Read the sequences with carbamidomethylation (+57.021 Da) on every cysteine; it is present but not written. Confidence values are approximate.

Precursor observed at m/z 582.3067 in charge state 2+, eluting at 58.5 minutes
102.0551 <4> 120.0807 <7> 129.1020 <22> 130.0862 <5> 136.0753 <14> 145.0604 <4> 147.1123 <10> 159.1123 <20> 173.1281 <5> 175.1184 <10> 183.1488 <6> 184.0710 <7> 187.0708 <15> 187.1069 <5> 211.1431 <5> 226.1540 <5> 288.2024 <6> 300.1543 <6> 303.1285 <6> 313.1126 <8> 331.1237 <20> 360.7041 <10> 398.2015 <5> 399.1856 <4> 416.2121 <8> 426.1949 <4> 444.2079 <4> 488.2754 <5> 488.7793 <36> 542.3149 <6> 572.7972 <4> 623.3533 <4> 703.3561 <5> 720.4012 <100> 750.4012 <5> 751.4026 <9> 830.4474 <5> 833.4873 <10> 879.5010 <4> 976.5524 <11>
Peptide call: GSGEIPYSVVR (0.99)
Modified residues: none | Theoretical neutral mass: 1162.5982 Da | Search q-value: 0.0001 | Measured neutral mass: 1162.599 Da | Order taken from the database: G1-S2, G3-E4, Y7-V10
Peak identities:
175.1184 y1
623.3533 y5
720.4012 y6
360.7041 y6(2+)
833.4873 y7
145.0604 b2
331.1237 b4
444.2079 b5
184.0710 b3-H2O
313.1126 b4-H2O
426.1949 b5-H2O
303.1285 a4
416.2121 a5
159.1123 int(SV-CO)
183.1488 int(IP-CO)
187.0708 int(GE)
187.1069 int(SV)
211.1431 int(IP)
300.1543 int(GEI)
102.0551 immonium E
136.0753 immonium Y

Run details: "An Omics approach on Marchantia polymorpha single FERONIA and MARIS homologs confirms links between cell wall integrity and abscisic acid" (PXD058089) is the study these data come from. The biological source of the sample is Marchantia polymorpha. Digestion protease: trypsin. Instrument: Q Exactive Plus; fragmentation: HCD.